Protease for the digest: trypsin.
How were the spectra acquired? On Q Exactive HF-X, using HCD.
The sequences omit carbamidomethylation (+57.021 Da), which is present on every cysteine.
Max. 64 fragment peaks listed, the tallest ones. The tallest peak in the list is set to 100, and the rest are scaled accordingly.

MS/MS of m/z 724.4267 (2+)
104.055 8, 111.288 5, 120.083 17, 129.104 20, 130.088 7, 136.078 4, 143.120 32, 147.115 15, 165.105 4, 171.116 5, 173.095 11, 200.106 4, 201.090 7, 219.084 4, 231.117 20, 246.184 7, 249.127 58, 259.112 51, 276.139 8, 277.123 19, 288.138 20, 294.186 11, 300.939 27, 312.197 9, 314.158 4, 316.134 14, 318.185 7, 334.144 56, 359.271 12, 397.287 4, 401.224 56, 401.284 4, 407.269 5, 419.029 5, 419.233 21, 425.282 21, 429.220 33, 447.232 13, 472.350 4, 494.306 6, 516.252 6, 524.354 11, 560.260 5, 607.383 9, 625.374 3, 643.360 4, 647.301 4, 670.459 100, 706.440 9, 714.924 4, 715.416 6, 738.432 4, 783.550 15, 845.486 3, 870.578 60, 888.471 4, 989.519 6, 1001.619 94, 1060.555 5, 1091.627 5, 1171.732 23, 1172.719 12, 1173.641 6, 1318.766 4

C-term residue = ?
K = lysine.

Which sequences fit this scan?
EFGIMSIPTLLVK [0.99]

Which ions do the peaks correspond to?
104.06: immonium M, 120.08: immonium F, 129.10: y1-H2O, 130.09: y1-NH3, 143.12: int GI-CO, 147.12: y1, 171.12: int GI, 219.08: int MS, 246.18: y2, 249.13: a2, 259.11: b2-H2O, 277.12: b2, 294.19: int IPT-H2O, 312.20: int IPT, 316.13: b3-H2O, 318.19: int FGI, 334.14: b3, 359.27: y3, 419.23: a4, 425.28: int IPTL, 429.22: b4-H2O, 447.23: b4, 524.35: int PTLLV, 560.26: b5-H2O, 647.30: b6-H2O, 670.46: y6, 715.42: precursor-H2O++, 783.55: y7, 870.58: y8, 1001.62: y9, 1171.73: y11

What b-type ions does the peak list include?
b2, b3 and b4.

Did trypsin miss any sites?
No site was missed.

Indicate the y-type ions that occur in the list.
y1, y2, y3, y6, y7, y8, y9 and y11.

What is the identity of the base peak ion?
The signal at m/z 670.459 is annotated y6: the last 6 residues (PTLLVK), charge 1+.